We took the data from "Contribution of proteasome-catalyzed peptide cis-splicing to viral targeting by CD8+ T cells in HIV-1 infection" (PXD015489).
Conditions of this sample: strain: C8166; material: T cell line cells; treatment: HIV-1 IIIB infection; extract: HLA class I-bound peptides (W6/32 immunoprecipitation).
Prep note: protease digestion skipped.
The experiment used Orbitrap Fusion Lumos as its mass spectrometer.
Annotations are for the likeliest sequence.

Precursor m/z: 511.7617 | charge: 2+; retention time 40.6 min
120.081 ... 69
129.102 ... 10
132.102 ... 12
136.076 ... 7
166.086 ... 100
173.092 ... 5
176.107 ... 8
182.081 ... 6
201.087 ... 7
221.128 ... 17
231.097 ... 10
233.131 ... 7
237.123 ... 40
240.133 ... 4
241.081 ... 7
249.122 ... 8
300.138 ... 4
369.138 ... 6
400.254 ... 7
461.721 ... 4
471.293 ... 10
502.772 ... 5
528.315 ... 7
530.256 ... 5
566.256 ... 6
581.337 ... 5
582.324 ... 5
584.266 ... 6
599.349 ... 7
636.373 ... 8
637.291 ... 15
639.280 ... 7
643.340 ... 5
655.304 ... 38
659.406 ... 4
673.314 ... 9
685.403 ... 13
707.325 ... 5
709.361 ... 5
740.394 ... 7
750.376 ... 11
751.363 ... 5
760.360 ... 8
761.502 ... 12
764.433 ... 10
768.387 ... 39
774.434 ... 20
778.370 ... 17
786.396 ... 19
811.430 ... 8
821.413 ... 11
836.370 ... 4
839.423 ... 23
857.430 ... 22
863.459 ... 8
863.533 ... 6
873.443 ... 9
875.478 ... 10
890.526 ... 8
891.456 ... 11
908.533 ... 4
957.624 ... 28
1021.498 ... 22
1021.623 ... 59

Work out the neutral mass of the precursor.
1021.509 Da. Working: subtract the proton mass 1.00728 from the m/z, then multiply by 2.

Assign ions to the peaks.
y1 166.086 | y2 237.123 | y6 636.373 | y7 764.433 | b6 673.314 | b7 786.396 | b8 857.430 | b2-H2O 241.081 | b3-H2O 369.138 | b4-H2O 2+ 249.122 | b5-H2O 584.266 | b6-H2O 655.304 | b7-H2O 768.387 | b8-H2O 839.423 | a2 231.097 | internal KSAL 400.254 | F immonium 120.081

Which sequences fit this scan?
1. EEQKSALAF (almost certain, 99%)

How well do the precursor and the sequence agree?
m/z calculated: 511.7613. Resulting error: +0.8 ppm.

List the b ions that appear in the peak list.
b6, b7 and b8.